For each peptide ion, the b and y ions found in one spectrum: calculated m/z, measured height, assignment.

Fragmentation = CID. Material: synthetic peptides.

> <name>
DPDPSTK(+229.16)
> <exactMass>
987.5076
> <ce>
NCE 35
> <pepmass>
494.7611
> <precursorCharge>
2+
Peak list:
> 213.087	170 = b2+
> 328.114	540 = b3+
> 331.208	460 = y4++
> 376.276	230 = y1+
> 388.721	270 = y5++
> 425.167	30 = b4+
> 437.248	100 = y6++
> 477.323	570 = y2+
> 512.199	40 = b5+
> 564.355	190 = y3+
> 613.246	40 = b6+
> 661.408	1000 = y4+
> 776.435	100 = y5+

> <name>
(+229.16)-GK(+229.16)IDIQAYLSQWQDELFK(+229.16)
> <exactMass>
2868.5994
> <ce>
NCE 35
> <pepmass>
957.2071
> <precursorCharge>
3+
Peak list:
> 376.276	957 = y1+
> 379.270	22 = b3++
> 383.239	22 = y4++
> 436.784	609 = b4++
> 440.753	43 = y5++
> 493.326	65 = b5++
> 504.782	65 = y6++
> 523.344	630 = y2+
> 557.355	587 = b6++
> 592.874	848 = b7++
> 597.821	65 = y7++
> 636.428	413 = y3+
> 644.450	43 = b2+
> 661.851	196 = y8++
> 674.405	1000 = b8++
> 705.367	174 = y9++
> 730.948	696 = b9++
> 757.534	283 = b3+
> 761.909	87 = y10++
> 765.471	804 = y4+
> 774.464	652 = b10++
> 838.493	348 = b11++
> 843.440	326 = y11++
> 872.561	370 = b4+
> 878.959	65 = y12++
> 880.498	848 = y5+
> 931.532	826 = b12++
> 942.988	196 = y13++
> 985.645	109 = b5+
> 995.562	522 = b13++
> 999.530	87 = y14++
> 1008.556	630 = y6+
> 1053.075	717 = b14++
> 1057.044	43 = y15++
> 1113.703	109 = b6+
> 1117.597	804 = b15++
> 1174.139	826 = b16++
> 1184.740	152 = b7+
> 1194.636	587 = y7+
> 1247.673	413 = b17++
> 1322.694	130 = y8+
> 1347.804	283 = b8+
> 1409.726	370 = y9+
> 1460.888	217 = b9+
> 1522.810	152 = y10+
> 1547.920	65 = b10+
> 1675.978	87 = b11+
> 1685.874	65 = y11+
> 1756.911	348 = y12+
> 1998.053	65 = y14+

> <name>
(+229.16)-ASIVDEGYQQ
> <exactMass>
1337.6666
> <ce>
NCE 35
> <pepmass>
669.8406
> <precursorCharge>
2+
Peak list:
> 275.135	220 = y2+
> 301.207	20 = b1+
> 388.239	20 = b2+
> 438.198	70 = y3+
> 495.220	210 = y4+
> 501.323	120 = b3+
> 600.392	540 = b4+
> 624.262	140 = y5+
> 715.419	230 = b5+
> 739.289	320 = y6+
> 838.358	80 = y7+
> 844.461	520 = b6+
> 901.483	570 = b7+
> 951.442	10 = y8+
> 1038.474	40 = y9+
> 1064.546	1000 = b8+
> 1192.605	810 = b9+

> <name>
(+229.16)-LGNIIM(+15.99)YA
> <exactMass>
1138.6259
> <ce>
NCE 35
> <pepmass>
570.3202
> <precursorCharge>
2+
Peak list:
> 253.118	345 = y2+
> 400.154	300 = y3+
> 513.238	100 = y4+
> 514.319	44 = b3+
> 626.322	11 = y5+
> 627.403	133 = b4+
> 740.365	444 = y6+
> 887.522	1000 = b6+